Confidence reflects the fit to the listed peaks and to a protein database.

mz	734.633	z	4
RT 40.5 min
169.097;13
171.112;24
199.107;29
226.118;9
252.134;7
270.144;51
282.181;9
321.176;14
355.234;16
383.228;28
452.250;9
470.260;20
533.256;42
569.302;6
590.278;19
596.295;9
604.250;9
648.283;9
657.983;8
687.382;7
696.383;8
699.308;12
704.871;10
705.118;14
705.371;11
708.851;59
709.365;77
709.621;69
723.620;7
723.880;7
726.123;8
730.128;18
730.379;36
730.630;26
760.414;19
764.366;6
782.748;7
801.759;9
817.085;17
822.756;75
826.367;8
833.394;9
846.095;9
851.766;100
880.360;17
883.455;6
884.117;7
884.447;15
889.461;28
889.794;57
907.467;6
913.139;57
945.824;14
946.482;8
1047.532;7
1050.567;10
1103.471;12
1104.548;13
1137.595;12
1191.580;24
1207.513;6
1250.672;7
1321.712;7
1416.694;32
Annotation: 321.176 -> y3 +SSK, 533.256 -> y5 +PD, 648.283 -> y6 +D, 833.394 -> y7 +K(+57.02), 946.482 -> y8 +L, 1047.532 -> y9 +T, 1104.548 -> y10 +G, 1191.580 -> y11 +S, 596.295 -> y11^2+, 1416.694 -> y13 +PQ, 708.851 -> y13^2+, 822.756 -> y22^3+, 851.766 -> y23^3+ +S, 889.461 -> y24^3+ +L, 913.139 -> y25^3+ +A, 709.365 -> y26^4+ +P, 199.107 -> b2 +TP, 270.144 -> b3 +A, 383.228 -> b4 +L, 470.260 -> b5 +S, 696.383 -> b13^2+, 760.414 -> b14^2+ +Q, 801.759 -> b22^3+, 764.366 -> y14-NH3^2+, 252.134 -> b3-H2O, 452.250 -> b5-H2O, 687.382 -> b13-H2O^2+, 171.112 -> a2, 355.234 -> a4, 730.128 -> parent-H2O^4+, 730.379 -> parent-NH3^4+, 169.097 -> internal PA, 226.118 -> internal PQ, 282.181 -> internal PAL, 709.621 -> y26^4+ isotope, 730.630 -> parent-NH3^4+ isotope, 889.794 -> y24^3+ isotope
Peptide candidates: {"TPALSPQRPLTTQQPQSGTLK(+57.02)DPDSSK": "fairly high"}
Monoisotopic mass: 2934.5047 Da | Matched intensity: 79% | Species: Homo sapiens | Neutral mass: 2934.503 Da

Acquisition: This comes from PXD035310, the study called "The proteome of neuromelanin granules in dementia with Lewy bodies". In terms of species, the sample is from Homo sapiens. The enzyme used for digestion was trypsin. Fragmentation by HCD; spectra measured on Orbitrap Fusion Lumos.